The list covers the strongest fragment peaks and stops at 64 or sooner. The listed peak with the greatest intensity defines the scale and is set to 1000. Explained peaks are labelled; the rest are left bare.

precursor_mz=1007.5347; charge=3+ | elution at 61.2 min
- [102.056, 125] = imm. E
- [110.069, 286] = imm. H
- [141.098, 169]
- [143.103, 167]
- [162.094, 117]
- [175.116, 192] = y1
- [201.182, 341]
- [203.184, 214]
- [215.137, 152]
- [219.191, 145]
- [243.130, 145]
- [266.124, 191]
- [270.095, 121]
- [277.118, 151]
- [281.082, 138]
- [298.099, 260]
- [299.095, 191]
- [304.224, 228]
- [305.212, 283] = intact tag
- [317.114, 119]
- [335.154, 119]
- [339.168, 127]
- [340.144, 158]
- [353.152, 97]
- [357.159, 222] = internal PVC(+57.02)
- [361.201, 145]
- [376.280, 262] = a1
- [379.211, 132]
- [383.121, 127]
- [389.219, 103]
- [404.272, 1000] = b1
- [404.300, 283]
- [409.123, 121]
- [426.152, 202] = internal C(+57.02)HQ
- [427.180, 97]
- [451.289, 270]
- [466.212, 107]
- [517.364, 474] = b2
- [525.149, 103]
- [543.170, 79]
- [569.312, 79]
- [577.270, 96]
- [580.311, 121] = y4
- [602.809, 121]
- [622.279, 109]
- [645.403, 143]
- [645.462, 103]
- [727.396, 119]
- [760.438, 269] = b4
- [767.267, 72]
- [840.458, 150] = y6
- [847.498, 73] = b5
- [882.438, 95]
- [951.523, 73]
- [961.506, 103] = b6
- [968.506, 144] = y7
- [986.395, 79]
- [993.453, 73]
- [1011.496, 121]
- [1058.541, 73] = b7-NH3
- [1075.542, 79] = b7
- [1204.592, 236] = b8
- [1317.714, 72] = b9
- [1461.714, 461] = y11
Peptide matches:
  (+304.21)-VIQDSNNELLEPVC(+57.02)HQLFELYR | 0.90
Modifications: an iTRAQ 8-plex tag on the N-terminus and carbamidomethylation on C14
Formula: C127[13C]7H210N35[15N]O41S
Share of listed intensity explained: 44%
Bond coverage: 13 of 21
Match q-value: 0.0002
Precursor neutral mass: 3019.582 Da

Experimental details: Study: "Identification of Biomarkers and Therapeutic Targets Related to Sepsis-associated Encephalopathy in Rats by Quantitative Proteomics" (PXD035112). Taxonomy: Rattus norvegicus. Experimental condition: strain: Sprague-Dawley; material: whole brain tissue; time: 24 h after surgery; mixed groups: cecal ligation and puncture sepsis and sham surgery. Digestion was done with trypsin. For these measurements the instrument was TripleTOF 5600.